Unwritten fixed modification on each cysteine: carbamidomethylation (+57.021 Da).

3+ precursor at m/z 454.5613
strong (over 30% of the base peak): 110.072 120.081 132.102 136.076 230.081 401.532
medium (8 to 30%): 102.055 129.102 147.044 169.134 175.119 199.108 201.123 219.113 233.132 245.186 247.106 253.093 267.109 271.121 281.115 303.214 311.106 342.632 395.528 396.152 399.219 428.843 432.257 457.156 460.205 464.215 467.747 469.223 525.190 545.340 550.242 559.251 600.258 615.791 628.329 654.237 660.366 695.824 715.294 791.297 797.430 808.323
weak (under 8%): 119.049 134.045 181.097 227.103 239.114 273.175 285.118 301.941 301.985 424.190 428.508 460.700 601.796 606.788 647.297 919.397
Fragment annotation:
mz,ion
132.10,y1 +L
245.19,y2 +L
267.11,b2 +HE
396.15,b3 +E
525.19,b4 +E
654.24,b5 +E
791.30,b6 +H
919.40,b7 +K
559.25,b9++ +PT
615.79,b10++ +L
550.24,b9-H2O++
606.79,b10-H2O++
239.11,a2
102.06,immonium E
110.07,immonium H
Call: HEEEEHKPTLL
Posterior probability: 0.99
Could also be: none
Chemical formula: C59H92N16O21
Error: -0.2 ppm
Share of listed intensity explained: 30%
Bond coverage: 8 of 10
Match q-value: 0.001
Stretches of unproven order: H1-E2, P8-T9

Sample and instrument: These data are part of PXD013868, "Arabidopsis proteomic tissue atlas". Derived from Arabidopsis thaliana. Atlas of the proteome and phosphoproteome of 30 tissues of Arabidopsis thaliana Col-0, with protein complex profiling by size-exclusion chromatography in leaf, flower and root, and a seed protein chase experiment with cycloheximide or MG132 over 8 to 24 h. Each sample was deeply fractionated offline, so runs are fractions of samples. Sample details: strain: Columbia-0; genotype: wild type. Digest: trypsin. Instrument used: Q Exactive HF. Fragmentation used: HCD.